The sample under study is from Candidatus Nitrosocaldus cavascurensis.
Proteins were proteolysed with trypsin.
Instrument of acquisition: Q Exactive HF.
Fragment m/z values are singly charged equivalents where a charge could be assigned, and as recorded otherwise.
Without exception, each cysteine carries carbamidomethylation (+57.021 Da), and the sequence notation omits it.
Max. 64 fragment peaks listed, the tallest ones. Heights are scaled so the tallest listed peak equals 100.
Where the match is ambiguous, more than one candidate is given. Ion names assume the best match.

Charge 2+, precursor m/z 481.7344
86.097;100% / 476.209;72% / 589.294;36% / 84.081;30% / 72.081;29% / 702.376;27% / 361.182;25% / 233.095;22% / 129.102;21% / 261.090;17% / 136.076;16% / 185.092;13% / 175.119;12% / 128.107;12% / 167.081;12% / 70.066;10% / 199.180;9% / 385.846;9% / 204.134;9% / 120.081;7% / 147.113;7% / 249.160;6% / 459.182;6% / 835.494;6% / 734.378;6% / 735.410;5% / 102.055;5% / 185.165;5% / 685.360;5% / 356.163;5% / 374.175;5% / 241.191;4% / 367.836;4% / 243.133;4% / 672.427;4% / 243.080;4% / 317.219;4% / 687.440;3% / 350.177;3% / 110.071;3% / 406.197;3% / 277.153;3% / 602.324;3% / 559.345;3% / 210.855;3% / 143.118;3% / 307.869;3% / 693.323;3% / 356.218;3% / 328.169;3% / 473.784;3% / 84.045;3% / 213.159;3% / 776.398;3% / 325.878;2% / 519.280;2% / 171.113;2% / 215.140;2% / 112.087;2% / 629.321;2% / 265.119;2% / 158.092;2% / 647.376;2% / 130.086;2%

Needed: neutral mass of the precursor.
961.454 Da, from (m/z − 1.00728) × 2.

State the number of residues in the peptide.
A total of 8 residues.

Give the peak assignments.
{"175.12": "y(1)", "361.18": "y(3)", "476.21": "y(4)", "589.29": "y(5)", "702.38": "y(6)", "261.09": "b(2)", "374.18": "b(3)", "158.09": "y(1)-17", "459.18": "y(4)-17", "243.08": "b(2)-18", "356.16": "b(3)-18", "102.06": "a(1)", "233.10": "a(2)", "84.05": "Imm-E-18", "86.10": "Imm-L/I", "112.09": "Imm-R-17"}

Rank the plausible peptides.
EMLIN[Deamidated]GER
Conf.: secure, 99%

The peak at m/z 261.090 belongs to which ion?
You are looking at b(2) at m/z 261.090, which corresponds to the first 2 residues (EM), charge 1+.

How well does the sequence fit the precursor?
The theoretical m/z is 481.7342, which gives an error of +0.4 ppm.